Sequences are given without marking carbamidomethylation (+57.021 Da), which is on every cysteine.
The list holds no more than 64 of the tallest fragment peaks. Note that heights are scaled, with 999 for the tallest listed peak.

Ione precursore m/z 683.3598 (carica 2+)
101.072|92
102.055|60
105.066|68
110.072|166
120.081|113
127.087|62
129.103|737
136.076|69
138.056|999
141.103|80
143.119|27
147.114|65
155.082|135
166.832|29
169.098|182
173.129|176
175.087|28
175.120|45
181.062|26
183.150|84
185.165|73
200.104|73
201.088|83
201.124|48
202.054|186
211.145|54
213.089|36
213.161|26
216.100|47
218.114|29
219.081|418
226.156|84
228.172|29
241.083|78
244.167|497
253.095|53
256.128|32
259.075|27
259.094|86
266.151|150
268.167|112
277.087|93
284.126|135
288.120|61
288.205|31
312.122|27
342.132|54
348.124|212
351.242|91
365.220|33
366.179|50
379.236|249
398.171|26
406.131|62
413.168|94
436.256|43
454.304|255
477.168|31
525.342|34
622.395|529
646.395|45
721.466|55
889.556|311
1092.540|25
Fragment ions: 147.114 y1, 244.167 y2, 454.304 y4, 525.342 y5, 622.395 y6, 721.466 y7, 889.556 y9, 219.081 b2, 348.124 b3, 477.168 b4, 129.103 y1-H2O, 226.156 y2-H2O, 155.082 b2-CH4SO, 284.126 b3-CH4SO, 413.168 b4-CH4SO, 266.151 PAP internal, 268.167 PAV internal, 365.220 PAVP internal, 379.236 PAPL internal, 406.131 M(+15.99)EE internal, 436.256 PAVPA internal, 102.055 Imm-E
Hits:
1. AM(+15.99)EEPAVPAPLPK (near certain, 99%)
Modifications: oxidation on M2 | Molecular formula: C61H100N14O19S | Monoisotopic mass: 1364.7010 Da | Precursor mass error: +3.0 ppm | Cleavages seen: 9 of 12 | Species: Homo sapiens | Measured neutral mass: 1364.705 Da

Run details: The material is from Homo sapiens. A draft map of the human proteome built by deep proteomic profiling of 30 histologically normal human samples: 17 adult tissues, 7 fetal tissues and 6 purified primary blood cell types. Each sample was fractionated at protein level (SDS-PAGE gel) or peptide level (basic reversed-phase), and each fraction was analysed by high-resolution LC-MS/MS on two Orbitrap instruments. The sample: clinical group: histologically normal; time: adult; material: B cells; extract: basic reversed-phase peptide fractionation; method: basic reversed-phase fractionation, LTQ Orbitrap Velos; fraction: 20. Which fragmentation method? HCD.